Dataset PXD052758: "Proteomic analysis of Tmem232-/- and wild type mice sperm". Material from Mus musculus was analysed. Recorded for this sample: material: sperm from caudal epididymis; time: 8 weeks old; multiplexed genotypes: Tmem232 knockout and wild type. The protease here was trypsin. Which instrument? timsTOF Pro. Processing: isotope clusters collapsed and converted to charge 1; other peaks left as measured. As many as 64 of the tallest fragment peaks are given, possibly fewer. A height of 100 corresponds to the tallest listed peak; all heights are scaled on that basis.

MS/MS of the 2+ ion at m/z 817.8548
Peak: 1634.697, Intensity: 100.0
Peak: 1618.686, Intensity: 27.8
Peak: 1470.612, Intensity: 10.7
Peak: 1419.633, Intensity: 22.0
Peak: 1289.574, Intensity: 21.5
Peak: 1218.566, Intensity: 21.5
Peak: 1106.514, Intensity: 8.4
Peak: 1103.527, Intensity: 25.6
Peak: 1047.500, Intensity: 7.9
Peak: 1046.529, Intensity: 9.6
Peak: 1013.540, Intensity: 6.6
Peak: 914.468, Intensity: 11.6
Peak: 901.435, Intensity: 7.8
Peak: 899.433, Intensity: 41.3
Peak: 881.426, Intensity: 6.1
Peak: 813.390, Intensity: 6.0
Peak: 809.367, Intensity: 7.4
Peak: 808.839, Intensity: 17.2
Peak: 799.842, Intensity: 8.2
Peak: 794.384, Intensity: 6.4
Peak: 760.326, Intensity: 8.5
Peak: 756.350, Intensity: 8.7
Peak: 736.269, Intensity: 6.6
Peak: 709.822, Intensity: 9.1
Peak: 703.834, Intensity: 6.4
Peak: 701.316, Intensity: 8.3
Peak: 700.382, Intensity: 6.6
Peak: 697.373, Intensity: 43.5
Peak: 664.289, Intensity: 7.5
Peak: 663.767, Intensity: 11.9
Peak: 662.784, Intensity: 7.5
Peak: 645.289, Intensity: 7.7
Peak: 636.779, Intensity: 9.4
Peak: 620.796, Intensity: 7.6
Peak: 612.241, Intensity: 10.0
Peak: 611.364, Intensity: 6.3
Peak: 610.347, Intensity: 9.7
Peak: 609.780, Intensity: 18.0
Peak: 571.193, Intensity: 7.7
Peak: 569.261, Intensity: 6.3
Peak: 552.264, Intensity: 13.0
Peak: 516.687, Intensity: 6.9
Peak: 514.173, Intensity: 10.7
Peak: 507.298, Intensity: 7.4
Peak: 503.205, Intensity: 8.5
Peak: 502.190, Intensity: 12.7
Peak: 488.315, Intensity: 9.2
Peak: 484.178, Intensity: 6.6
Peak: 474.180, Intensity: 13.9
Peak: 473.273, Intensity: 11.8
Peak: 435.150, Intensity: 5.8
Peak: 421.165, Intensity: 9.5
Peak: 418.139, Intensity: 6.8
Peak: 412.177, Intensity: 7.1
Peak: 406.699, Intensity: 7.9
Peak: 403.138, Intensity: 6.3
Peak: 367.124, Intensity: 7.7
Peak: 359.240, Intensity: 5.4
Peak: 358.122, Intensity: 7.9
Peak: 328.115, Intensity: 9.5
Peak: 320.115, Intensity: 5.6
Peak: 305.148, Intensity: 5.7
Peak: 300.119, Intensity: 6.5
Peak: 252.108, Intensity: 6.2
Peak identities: 359.24: y3; 610.35: y5; 697.37: y6; 406.70: y7(2+); 899.43: y8; 1103.53: y10; 552.26: y10(2+); 1218.57: y11; 609.78: y11(2+); 1289.57: y12; 645.29: y12(2+); 709.82: y13(2+); 736.27: b7; 794.38: y7-H2O; 881.43: y8-H2O; 636.78: y12-NH3(2+); 701.32: y13-NH3(2+); 328.12: b3-H2O; 514.17: b5-H2O; 571.19: b6-H2O; 808.84: p-H2O(2+); 1634.70: p
Leading candidate: DTEAN[+0.9840]GFSDSHNALR
Reliability: very strong, 99%
Modifications: deamidation on N5
Calculated mass: 1633.6968 Da
Mass error: -1.1 ppm
Bond coverage: 9 of 14
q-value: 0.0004
From protein: Nuclear pore membrane glycoprotein 210 (Nup210, Q9QY81)
Position in protein: 164-178
Species: Mus musculus
Precursor neutral mass: 1633.695 Da
Order not fixed by the main ion series: D1-T2, G6-F7, H11-N12, A13-R15